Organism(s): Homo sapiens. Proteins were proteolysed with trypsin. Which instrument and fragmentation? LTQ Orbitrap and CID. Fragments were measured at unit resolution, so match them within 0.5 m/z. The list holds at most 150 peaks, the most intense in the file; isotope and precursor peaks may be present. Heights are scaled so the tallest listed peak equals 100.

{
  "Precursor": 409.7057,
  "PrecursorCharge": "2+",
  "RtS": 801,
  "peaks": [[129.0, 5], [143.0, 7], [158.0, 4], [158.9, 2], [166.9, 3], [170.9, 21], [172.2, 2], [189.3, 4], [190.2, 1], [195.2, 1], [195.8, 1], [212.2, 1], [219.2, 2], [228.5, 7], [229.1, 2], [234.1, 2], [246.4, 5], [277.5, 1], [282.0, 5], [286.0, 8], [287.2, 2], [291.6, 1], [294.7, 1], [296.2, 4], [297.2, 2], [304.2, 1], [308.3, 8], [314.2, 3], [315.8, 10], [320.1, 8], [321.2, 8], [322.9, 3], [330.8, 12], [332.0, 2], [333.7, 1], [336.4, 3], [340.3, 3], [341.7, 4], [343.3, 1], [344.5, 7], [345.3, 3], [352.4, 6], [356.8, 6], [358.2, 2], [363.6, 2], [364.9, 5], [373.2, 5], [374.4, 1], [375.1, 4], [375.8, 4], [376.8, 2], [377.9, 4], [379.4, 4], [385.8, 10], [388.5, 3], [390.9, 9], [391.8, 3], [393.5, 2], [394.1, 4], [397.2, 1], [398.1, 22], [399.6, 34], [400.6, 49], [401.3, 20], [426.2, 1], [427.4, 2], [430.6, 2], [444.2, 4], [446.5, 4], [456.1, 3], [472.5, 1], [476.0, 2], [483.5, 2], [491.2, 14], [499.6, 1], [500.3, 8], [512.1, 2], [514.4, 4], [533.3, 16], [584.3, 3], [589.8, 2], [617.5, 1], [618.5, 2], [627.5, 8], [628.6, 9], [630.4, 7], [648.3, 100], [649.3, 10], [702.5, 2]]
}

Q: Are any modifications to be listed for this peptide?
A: No, none.

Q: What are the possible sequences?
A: AVDSAEAR, probability 99%

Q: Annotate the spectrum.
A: a2+ at 143.0; b2+ at 170.9; b3+ at 286.0; y6-H2O++ at 315.8; b4+ at 373.2; y3+ at 375.1; parent-H2O++ at 400.6; b5+ at 444.2; y5+ at 533.3; y6+ at 648.3; y6+ isotope at 649.3

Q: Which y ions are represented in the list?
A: y3, y5 and y6.

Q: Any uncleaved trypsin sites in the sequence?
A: There are none.

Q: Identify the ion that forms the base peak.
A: The ion at m/z 648.3 is y6+, corresponding to the last 6 residues (DSAEAR), charge 1+.

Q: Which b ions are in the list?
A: b2, b3, b4 and b5.